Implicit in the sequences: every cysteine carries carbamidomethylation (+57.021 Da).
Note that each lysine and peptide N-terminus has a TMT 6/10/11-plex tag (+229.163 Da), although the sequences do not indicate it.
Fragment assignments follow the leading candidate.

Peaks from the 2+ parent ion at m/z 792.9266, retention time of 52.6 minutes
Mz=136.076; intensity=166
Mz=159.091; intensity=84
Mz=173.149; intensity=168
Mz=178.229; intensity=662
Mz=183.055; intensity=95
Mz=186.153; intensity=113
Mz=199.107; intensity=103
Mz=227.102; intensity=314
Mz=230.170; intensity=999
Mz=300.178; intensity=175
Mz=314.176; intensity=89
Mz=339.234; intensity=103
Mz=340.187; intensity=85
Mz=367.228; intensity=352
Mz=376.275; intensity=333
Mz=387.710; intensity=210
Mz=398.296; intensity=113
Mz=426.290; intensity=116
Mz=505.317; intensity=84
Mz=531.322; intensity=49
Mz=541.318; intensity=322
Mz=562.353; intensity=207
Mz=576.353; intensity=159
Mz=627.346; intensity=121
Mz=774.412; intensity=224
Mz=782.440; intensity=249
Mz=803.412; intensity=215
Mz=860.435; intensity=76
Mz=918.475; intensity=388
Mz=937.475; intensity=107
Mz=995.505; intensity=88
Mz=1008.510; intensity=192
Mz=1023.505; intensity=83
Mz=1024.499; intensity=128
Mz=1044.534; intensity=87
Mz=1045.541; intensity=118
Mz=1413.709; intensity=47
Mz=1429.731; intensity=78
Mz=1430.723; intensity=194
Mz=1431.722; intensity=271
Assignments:
ion	m/z
y1	376.275
y2	562.353
y4	782.440
y6	1044.534
b2	426.290
b3	541.318
b5	803.412
b6	860.435
b7	1023.505
a2	398.296
a7	995.505
Imm-Y	136.076
Imm-W	159.091
tag ion	230.170
Rank 1: PVDFN(deam)GYWK
ID confidence: very high
Other candidates: -
Formula: C71[13C]8H111N13[15N]2O19; Calculated monoisotopic mass: 1583.8390 Da; Matched intensity: 40%; Species: Rattus norvegicus; Residues the ladder does not order: P1-V2, F4-N5

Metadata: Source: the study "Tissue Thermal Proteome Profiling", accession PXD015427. The analysed material came from Rattus norvegicus. The protein sample was treated with trypsin for digestion. Spectra were recorded on Q Exactive using HCD fragmentation.